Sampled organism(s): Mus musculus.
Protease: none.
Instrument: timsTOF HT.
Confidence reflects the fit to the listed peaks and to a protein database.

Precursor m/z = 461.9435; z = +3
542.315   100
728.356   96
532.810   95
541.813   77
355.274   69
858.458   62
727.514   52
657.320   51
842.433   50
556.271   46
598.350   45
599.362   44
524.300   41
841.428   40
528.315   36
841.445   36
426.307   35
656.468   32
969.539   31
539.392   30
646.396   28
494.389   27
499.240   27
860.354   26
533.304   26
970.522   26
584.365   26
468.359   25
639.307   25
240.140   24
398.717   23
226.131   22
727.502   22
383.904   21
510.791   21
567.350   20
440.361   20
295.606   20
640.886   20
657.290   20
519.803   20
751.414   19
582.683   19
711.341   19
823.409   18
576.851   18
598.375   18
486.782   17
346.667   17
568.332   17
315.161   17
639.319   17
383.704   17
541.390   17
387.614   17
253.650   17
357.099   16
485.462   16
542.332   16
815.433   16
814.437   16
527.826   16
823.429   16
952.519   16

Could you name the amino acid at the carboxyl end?
Glycine, G.

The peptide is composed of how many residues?
Residue count: 14.

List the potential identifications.
  GPRGMGTALKLLLG, probability 0.99

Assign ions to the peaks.
internal LKL: 355.274
internal ALKL: 426.307
internal LKLL: 468.359
b5: 499.240
y11-H2O++: 528.315
b11-H2O++: 532.810
b11-NH3++: 533.304
b11++: 541.813
b11++ isotope: 542.315
b6: 556.271
b12++: 598.350
b7-H2O: 639.307
b13-NH3++: 646.396
y6: 656.468
b7: 657.320
b8-NH3: 711.341
y7: 727.514
b8: 728.356
b9-H2O: 823.429
b9: 841.428
b10-NH3: 952.519
b10: 969.539